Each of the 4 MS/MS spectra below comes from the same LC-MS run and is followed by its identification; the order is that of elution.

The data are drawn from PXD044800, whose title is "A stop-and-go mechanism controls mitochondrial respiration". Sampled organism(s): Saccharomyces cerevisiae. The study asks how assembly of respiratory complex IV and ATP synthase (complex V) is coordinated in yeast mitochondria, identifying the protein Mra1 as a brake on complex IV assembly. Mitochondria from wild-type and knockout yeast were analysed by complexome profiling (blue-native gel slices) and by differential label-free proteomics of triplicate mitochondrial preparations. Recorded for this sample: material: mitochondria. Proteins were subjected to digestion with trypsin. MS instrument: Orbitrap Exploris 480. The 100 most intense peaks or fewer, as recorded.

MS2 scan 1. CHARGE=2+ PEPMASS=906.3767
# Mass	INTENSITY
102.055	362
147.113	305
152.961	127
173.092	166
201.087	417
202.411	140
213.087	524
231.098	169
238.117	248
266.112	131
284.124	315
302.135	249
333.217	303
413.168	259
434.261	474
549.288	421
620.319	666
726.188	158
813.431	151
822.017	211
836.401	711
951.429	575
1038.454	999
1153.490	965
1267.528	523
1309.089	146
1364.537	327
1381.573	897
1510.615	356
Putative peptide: ETAENNDSDSEADTSVK
Confidence: 99%
Could also be: none in contention
Marked peaks: 147.113 is y1; 333.217 is y3; 434.261 is y4; 549.288 is y5; 620.319 is y6; 836.401 is y8; 951.429 is y9; 1038.454 is y10; 1153.490 is y11; 1267.528 is y12; 1381.573 is y13; 1510.615 is y14; 231.098 is b2; 302.135 is b3; 1364.537 is y13-NH3; 213.087 is b2-H2O; 284.124 is b3-H2O; 413.168 is b4-H2O; 102.055 is a1; 173.092 is internal TA; 201.087 is internal AE

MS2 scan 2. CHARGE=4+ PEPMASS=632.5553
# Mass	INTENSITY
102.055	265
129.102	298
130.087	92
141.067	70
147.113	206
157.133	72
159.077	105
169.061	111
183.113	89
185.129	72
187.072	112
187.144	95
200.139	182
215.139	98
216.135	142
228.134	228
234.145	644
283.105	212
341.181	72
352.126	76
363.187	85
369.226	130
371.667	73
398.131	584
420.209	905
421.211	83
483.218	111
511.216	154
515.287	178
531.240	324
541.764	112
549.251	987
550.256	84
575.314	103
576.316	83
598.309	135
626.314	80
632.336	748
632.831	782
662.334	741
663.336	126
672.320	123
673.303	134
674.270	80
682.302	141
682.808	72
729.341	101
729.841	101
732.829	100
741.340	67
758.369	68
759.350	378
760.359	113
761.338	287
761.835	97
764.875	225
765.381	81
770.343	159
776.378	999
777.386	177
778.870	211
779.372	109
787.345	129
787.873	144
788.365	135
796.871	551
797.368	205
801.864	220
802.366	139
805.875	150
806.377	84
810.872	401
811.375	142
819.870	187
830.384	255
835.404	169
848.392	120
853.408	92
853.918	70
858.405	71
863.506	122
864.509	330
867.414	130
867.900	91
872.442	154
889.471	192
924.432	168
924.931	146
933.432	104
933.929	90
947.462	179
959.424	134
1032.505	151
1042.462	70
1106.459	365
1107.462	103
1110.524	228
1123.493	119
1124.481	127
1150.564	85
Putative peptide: EGNDLYREM[+15.9949]KETGVINLEGESK
Confidence: 99%
Could also be: none in contention
Marked peaks: 147.113 is y1; 234.145 is y2; 363.187 is y3; 420.209 is y4; 549.251 is y5; 662.334 is y6; 776.378 is y7; 889.471 is y8; 187.072 is b2; 848.392 is b7; 1124.481 is b9; 770.343 is b13^2; 819.870 is b14^2; 933.432 is b16^2; 129.102 is y1-H2O; 130.087 is y1-NH3; 216.135 is y2-H2O; 531.240 is y5-H2O; 758.369 is y7-H2O; 759.350 is y7-NH3; 872.442 is y8-NH3; 169.061 is b2-H2O; 283.105 is b3-H2O; 398.131 is b4-H2O; 511.216 is b5-H2O; 674.270 is b6-H2O; 830.384 is b7-H2O; 959.424 is b8-H2O; 1106.459 is b9-H2O; 682.302 is b11-H2O^2; 732.829 is b12-H2O^2; 761.338 is b13-H2O^2; 810.872 is b14-H2O^2; 867.414 is b15-H2O^2; 867.900 is b15-NH3^2; 924.432 is b16-H2O^2; 102.055 is a1; 159.077 is a2; 200.139 is internal IN-CO; 228.134 is internal IN; 421.211 is y4 M+1; 550.256 is y5 M+1; 663.336 is y6 M+1; 682.808 is b11-H2O^2 M+1; 760.359 is y7-NH3 M+1; 761.835 is b13-H2O^2 M+1; 777.386 is y7 M+1; 811.375 is b14-H2O^2 M+1; 924.931 is b16-H2O^2 M+1; 933.929 is b16^2 M+1; 1107.462 is b9-H2O M+1

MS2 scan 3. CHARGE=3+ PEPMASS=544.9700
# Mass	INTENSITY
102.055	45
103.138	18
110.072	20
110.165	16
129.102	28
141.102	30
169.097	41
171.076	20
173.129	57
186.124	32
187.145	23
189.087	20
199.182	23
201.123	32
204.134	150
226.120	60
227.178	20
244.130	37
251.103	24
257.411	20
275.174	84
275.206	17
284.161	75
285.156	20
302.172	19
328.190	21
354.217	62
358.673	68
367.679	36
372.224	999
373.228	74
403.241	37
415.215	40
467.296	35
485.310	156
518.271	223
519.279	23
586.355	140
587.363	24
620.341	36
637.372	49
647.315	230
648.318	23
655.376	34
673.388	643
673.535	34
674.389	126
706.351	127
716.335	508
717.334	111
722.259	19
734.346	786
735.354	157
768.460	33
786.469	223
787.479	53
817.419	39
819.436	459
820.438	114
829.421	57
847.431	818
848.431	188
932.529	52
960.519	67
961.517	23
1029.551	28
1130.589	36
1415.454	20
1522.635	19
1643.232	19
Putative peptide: RFVDESLLSTLPAGK
Confidence: 99%
Could also be: none in contention
Marked peaks: 204.134 is y2; 275.174 is y3; 372.224 is y4; 485.310 is y5; 586.355 is y6; 673.388 is y7; 786.469 is y8; 403.241 is b3; 518.271 is b4; 647.315 is b5; 734.346 is b6; 367.679 is b6^2; 847.431 is b7; 960.519 is b8; 129.102 is y1-H2O; 186.124 is y2-H2O; 655.376 is y7-H2O; 328.190 is y7-H2O^2; 768.460 is y8-H2O; 716.335 is b6-H2O; 358.673 is b6-H2O^2; 829.421 is b7-H2O; 415.215 is b7-H2O^2; 1130.589 is b10-H2O; 706.351 is a6; 819.436 is a7; 141.102 is internal PA-CO; 169.097 is internal PA; 171.076 is internal ST-H2O; 173.129 is internal SL-CO; 189.087 is internal ST; 201.123 is internal SL; 226.120 is internal PAG; 284.161 is internal LST-H2O; 302.172 is internal LST; 102.055 is immonium E; 373.228 is y4 M+1; 519.279 is b4 M+1; 587.363 is y6 M+1; 648.318 is b5 M+1; 674.389 is y7 M+1; 717.334 is b6-H2O M+1; 735.354 is b6 M+1; 787.479 is y8 M+1; 820.438 is a7 M+1; 848.431 is b7 M+1; 961.517 is b8 M+1

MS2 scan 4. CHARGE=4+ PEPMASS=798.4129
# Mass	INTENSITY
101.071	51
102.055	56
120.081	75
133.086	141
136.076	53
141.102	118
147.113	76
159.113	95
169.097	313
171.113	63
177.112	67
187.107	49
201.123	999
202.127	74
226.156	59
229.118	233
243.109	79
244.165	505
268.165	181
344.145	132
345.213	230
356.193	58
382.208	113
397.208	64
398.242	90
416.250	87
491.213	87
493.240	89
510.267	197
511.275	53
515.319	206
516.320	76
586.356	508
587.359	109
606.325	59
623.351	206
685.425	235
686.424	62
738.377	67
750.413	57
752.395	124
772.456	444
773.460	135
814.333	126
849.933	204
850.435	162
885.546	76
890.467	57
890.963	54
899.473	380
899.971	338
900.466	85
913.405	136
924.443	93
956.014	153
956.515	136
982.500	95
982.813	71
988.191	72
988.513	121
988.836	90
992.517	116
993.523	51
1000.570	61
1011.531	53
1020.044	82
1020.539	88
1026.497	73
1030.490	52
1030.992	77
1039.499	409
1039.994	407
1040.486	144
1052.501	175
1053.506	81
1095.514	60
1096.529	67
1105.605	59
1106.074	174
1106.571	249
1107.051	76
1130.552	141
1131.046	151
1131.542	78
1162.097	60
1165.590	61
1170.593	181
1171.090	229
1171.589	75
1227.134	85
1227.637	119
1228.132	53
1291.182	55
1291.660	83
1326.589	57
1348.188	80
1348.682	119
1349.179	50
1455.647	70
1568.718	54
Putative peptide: DIPAVNGAIEGDQIVYRDYTDISVAVATPK
Confidence: 99%
Could also be: none in contention
Marked peaks: 147.113 is y1; 244.165 is y2; 345.213 is y3; 416.250 is y4; 515.319 is y5; 586.356 is y6; 685.425 is y7; 772.456 is y8; 885.546 is y9; 1000.570 is y10; 849.933 is y15^2; 899.473 is y16^2; 956.014 is y17^2; 1020.044 is y18^2; 1106.074 is y20^2; 1170.593 is y21^2; 1227.134 is y22^2; 1348.188 is y25^2; 229.118 is b2; 397.208 is b4; 738.377 is b8; 226.156 is y2-H2O; 398.242 is y4-H2O; 890.467 is y16-H2O^2; 1011.531 is y18-NH3^2; 201.123 is a2; 141.102 is internal PA-CO; 159.113 is internal SV-CO; 169.097 is internal PA; 171.113 is internal AV; 187.107 is internal SV; 243.109 is internal NGA; 268.165 is internal PAV; 356.193 is internal NGAI; 382.208 is internal PAVN; 510.267 is internal PAVNGA; 101.071 is immonium Q; 102.055 is immonium E; 136.076 is immonium Y; 202.127 is a2 M+1; 511.275 is internal PAVNGA M+1; 516.320 is y5 M+1; 587.359 is y6 M+1; 686.424 is y7 M+1; 773.460 is y8 M+1; 850.435 is y15^2 M+1; 890.963 is y16-H2O^2 M+1; 899.971 is y16^2 M+1; 900.466 is y16^2 M+2; 956.515 is y17^2 M+1; 1020.539 is y18^2 M+1; 1106.571 is y20^2 M+1; 1171.090 is y21^2 M+1; 1171.589 is y21^2 M+2; 1227.637 is y22^2 M+1; 1228.132 is y22^2 M+2; 1348.682 is y25^2 M+1; 1349.179 is y25^2 M+2